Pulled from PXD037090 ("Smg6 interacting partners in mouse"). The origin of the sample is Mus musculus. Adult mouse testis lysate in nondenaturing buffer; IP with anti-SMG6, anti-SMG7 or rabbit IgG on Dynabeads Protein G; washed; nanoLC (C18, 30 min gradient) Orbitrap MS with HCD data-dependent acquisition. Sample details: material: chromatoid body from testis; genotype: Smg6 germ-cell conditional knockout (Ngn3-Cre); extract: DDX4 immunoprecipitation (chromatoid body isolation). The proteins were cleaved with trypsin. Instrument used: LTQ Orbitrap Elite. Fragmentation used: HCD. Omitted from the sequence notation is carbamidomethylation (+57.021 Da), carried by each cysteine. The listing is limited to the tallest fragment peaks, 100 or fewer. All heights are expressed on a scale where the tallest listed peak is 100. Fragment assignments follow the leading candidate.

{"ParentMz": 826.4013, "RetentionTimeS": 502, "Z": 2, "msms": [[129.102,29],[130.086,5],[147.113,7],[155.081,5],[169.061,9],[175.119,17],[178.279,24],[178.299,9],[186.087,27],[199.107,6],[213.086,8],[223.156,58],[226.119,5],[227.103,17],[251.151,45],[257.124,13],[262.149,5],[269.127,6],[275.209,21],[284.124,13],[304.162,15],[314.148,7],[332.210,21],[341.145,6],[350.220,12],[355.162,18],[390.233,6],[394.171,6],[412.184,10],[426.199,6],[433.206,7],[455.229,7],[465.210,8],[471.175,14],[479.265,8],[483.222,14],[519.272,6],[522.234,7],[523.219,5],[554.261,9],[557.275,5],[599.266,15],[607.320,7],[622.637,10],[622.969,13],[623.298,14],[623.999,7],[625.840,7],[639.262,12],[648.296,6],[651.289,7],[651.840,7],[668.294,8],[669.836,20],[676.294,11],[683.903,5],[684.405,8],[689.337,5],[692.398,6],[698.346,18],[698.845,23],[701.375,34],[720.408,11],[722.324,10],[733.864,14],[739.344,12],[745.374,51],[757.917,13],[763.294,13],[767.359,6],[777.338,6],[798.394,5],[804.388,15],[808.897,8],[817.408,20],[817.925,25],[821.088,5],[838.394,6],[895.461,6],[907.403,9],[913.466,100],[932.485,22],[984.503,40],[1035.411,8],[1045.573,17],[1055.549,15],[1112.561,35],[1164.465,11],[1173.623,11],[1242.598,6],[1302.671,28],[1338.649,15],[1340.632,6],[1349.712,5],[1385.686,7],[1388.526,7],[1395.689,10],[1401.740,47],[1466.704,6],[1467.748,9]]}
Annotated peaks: 913.466 [y8]; 745.374 [y6]; 984.503 [y9]; 1112.561 [y11]; 129.102 [y1-H2O]; 186.087 [b2]; 698.845 [y14 2+ iso1]; 275.209 [y2]; 669.836 [y13 2+]; 817.408 [precursor-H2O 2+]; 355.162 [AGPE internal]; 698.346 [y14 2+]; 599.266 [PEEDK internal]; 1055.549 [y10]; 1338.649 [y13]; 733.864 [y15 2+]; 471.175 [PEED internal]; 284.124 [GPE internal]; 257.124 [b3]; 739.344 [b9]; 639.262 [PAPEED internal]; 722.324 [b9-NH3]; 1395.689 [y14]; 169.061 [b2-NH3]; 668.294 [b8]; 314.148 [b4]; 147.113 [y1]; 522.234 [b6-H2O]; 341.145 [GPEG internal]; 519.272 [y4]; 426.199 [PEGAA internal]; 390.233 [y3]; 394.171 [b5-NH3]; 895.461 [y8-H2O]; 1466.704 [y15]; 226.119 [AGP internal]; 689.337 [y14-H2O 2+]; 798.394 [y7-H2O]; 523.219 [b6-NH3]; 130.086 [y1-NH3]
Interpretation: GQAGPEGAAPAPEEDKK
Match confidence: 99%
Alternative assignments: n/a
Theoretical neutral mass: 1650.7849 Da; Error: +1.9 ppm; Explained intensity: 46%; Protein match: Hypoxia up-regulated protein 1 (Hyou1, Q9JKR6); Position in protein: 670-686; Taxon: Mus musculus